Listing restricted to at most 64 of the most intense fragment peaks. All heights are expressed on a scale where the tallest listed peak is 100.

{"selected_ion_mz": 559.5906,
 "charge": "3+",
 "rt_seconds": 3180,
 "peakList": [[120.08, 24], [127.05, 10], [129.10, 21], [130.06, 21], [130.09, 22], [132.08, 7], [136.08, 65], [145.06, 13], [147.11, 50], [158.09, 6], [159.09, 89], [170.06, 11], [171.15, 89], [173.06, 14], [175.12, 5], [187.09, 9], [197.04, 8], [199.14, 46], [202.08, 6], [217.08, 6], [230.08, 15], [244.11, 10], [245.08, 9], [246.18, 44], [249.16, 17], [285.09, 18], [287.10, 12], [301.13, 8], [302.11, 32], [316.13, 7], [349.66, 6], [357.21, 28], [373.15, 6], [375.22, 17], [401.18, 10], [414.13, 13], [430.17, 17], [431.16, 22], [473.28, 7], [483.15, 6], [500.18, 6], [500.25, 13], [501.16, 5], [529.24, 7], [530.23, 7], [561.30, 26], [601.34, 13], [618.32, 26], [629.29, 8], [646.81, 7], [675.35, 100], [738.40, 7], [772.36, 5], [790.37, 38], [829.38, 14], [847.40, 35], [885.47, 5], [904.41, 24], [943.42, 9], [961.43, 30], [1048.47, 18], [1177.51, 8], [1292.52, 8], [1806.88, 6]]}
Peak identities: 147.11: y1 | 246.18: y2 | 375.22: y3 | 561.30: y4 | 618.32: y5 | 675.35: y6 | 790.37: y7 | 847.40: y8 | 904.41: y9 | 961.43: y10 | 1048.47: y11 | 1177.51: y12 | 1292.52: y13 | 199.14: b2 | 500.25: b4 | 629.29: b5 | 129.10: y1-H2O | 130.09: y1-NH3 | 357.21: y3-H2O | 772.36: y7-H2O | 829.38: y8-H2O | 943.42: y10-H2O | 171.15: a2 | 127.05: int SG-H2O | 145.06: int SG | 173.06: int GD | 202.08: int SGG | 217.08: int ES | 230.08: int GGD | 244.11: int GW | 245.08: int DE | 287.10: int GGGD | 301.13: int GGW | 302.11: int WD | 316.13: int WE | 373.15: int GWE | 401.18: int VWD | 430.17: int GGWE | 431.16: int WDE | 530.23: int VWDE | 159.09: imm W
Shortlist:
  VVWDESGGGDGGWEVK - confident
Elemental formula: C74H105N19O26 | Monoisotopic mass: 1675.7478 Da | Mass error: +1.3 ppm | Share of listed intensity explained: 78% | Cleavages seen: 14 of 15 | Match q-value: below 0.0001 | Organism: Sordaria macrospora | Measured neutral mass: 1675.750 Da | Order taken from the database: none

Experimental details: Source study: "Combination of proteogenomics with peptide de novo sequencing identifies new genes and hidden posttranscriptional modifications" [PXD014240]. The sample derives from Sordaria macrospora. Sample details: strain: R19027 (wild type); genotype: wild type; genome: PRJNA391581; material: mycelium; time: 7 days; medium: BMM liquid medium; method: trypsin digestion, pH 8. Protein digestion was performed with trypsin.